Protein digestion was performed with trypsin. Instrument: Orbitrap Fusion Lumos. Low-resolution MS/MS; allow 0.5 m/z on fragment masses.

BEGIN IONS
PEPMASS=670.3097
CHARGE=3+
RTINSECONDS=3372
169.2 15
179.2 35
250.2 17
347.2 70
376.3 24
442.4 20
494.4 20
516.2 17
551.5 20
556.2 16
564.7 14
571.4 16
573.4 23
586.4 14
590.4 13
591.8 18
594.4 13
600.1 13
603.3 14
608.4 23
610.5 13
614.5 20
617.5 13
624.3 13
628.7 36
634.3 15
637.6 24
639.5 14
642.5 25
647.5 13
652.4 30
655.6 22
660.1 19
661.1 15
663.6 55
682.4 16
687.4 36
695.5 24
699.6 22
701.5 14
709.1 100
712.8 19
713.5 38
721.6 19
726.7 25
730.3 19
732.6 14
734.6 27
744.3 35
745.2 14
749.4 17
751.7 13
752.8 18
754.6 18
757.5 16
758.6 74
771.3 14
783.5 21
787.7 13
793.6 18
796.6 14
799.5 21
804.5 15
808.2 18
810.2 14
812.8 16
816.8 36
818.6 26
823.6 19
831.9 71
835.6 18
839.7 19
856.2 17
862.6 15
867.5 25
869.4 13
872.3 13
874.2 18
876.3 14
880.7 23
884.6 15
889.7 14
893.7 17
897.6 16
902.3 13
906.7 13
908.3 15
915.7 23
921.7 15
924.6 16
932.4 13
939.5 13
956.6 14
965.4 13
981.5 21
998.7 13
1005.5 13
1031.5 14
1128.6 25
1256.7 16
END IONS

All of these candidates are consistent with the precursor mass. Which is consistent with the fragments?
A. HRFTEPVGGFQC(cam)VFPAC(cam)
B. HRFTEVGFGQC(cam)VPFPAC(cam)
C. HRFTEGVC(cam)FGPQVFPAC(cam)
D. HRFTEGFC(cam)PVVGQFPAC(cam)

A, namely HRFTEPVGGFQC(cam)VFPAC(cam). How many b and y ions does each candidate match? 16 for A, 11 for B, 11 for C and 8 for D.

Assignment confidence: 99%
Ion assignments:
179.2,y1
250.2,y2
347.2,y3
494.4,y4
867.5,b7
924.6,b8
981.5,b9
1128.6,b10
1256.7,b11
628.7,b11^2
709.1,b12^2
758.6,b13^2
831.9,b14^2
880.7,b15^2